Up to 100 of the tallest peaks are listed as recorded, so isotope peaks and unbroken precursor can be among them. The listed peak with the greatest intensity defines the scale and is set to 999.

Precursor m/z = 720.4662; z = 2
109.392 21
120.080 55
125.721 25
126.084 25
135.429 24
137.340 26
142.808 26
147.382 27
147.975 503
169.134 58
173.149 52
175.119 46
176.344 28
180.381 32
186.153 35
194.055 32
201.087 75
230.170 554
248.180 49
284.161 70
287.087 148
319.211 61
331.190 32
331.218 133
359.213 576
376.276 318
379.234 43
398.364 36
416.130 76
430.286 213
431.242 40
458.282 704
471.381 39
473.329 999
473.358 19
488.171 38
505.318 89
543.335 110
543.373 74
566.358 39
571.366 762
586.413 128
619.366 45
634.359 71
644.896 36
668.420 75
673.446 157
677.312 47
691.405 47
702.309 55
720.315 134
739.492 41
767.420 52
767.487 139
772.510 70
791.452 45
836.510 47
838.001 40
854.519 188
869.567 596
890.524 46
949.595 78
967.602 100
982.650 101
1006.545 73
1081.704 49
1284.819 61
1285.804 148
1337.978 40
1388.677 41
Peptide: (tmt)-EVLPVSLPK(tmt) - 99%
Elemental formula: C62[13C]8H120N12[15N]2O17
Calculated mass: 1438.9165 Da
Error: +0.9 ppm
Explained intensity: 68%
Bonds covered: 8 of 8
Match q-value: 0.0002
Measured neutral mass: 1438.918 Da
Order not fixed by the main ion series: none
Fragment matches:
473.329  y2+
571.366  b3+
458.282  b2+
869.567  y6+
359.213  b1+
230.170  tag ion
376.276  y1+
430.286  a2+
854.519  b6+
673.446  y4+
767.487  b5+
331.218  a1+
586.413  y3+
982.650  y7+
967.602  b7+
949.595  b7-H2O+
668.420  b4+
543.373  a3+
284.161  PVS internal
772.510  y5+
836.510  b6-H2O+
739.492  a5+

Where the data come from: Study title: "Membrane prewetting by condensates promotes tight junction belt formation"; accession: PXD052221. Organism: Canis lupus familiaris. Recorded for this sample: strain: MDCK-II. The proteins had been digested by trypsin. The mass spectrometer was Orbitrap Fusion Lumos.